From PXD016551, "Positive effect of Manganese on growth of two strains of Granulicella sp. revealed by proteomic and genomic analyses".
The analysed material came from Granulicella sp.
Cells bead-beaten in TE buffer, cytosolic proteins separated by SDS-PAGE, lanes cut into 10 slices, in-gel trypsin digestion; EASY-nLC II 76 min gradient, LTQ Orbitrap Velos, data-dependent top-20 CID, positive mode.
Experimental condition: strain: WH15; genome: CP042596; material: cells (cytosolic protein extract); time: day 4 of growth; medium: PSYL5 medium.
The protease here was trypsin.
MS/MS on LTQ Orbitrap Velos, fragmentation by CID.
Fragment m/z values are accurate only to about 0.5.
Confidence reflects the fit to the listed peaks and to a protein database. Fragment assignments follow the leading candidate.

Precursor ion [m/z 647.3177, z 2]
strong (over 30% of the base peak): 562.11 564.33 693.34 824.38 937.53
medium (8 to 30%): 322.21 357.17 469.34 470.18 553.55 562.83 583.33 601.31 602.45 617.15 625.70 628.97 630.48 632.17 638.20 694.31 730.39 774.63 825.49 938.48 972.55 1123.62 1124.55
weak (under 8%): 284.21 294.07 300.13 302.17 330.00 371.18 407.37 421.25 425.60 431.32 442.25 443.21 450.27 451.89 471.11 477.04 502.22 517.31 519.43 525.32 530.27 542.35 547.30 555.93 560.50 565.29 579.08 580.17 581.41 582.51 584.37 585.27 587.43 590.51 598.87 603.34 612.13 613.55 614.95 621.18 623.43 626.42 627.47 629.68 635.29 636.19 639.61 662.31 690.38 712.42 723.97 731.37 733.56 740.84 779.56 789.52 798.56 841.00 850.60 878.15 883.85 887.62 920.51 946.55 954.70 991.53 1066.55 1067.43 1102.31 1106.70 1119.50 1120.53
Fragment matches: 322.21: y2, 450.27: y3, 564.33: y4, 693.34: y5, 824.38: y6, 937.53: y7, 469.34: y7^2+, 1066.55: y8, 1123.62: y9, 562.11: y9^2+, 357.17: b4, 470.18: b5, 601.31: b6, 730.39: b7, 972.55: b9, 1119.50: b10, 547.30: y4-NH3, 583.33: b6-H2O, 712.42: b7-H2O, 638.20: precursor-H2O^2+, 471.11: b5 iso1, 565.29: y4 iso1, 584.37: b6-H2O iso1, 602.45: b6 iso1, 694.31: y5 iso1, 825.49: y6 iso1, 938.48: y7 iso1, 1067.43: y8 iso1, 1120.53: b10 iso1, 1124.55: y9 iso1
Assignment: AVGELMENQFR (99%)
PTMs: none | Cleavages seen: 9 of 10 | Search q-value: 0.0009 | Stretches of unproven order: A1-V2